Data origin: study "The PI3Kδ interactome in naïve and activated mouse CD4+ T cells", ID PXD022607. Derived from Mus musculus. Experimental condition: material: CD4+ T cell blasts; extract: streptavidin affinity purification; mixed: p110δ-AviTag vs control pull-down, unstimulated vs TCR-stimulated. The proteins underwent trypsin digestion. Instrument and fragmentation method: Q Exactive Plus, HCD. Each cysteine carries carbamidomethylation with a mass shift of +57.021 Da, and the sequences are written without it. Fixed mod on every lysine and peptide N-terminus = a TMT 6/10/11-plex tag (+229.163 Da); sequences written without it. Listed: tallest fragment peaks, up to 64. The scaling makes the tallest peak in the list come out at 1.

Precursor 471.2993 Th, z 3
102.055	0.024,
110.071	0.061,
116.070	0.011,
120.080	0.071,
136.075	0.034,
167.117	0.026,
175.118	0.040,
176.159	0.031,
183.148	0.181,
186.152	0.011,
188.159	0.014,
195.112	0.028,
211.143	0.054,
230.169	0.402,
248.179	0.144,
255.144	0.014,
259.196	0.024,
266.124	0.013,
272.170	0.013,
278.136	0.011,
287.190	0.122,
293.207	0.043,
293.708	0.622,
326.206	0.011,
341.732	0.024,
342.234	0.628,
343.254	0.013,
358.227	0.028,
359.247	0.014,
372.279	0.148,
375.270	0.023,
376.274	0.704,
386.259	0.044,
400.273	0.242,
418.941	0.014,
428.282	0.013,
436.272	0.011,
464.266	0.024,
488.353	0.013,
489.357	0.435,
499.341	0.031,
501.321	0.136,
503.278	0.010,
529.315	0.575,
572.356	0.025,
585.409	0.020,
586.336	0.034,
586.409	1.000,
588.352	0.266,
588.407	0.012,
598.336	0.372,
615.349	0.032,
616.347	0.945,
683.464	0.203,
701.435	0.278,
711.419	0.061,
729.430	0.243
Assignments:
y1 +K 376.274
y2 +L 489.357
y3 +P 586.409
y3(2+) 293.708
y4 +P 683.464
y4(2+) 342.234
b1 +G 287.190
b2 +L 400.273
b3 +E 529.315
b4 +S 616.347
b5 +L 729.430
y1-NH3 359.247
b4-H2O 598.336
b5-H2O 711.419
a1 259.196
a2 372.279
a3 501.321
a4 588.352
a5 701.435
int. PP-CO 167.117
int. LP-CO 183.148
int. PP 195.112
int. LP 211.143
imm(E) 102.055
intact tag 230.169
Possible identities:
1. GLESLPPLK (99%)
Formula: C60[13C]8H116N12[15N]2O17 | Calculated mass: 1410.8852 Da | Error: -6.5 ppm | Share of listed intensity explained: 90% | Bonds covered: 8 of 8 | Source protein: Methionine--tRNA ligase, cytoplasmic (Mars1, Q68FL6) | Taxon: Mus musculus | Measured neutral mass: 1410.876 Da | Residues the ladder does not order: none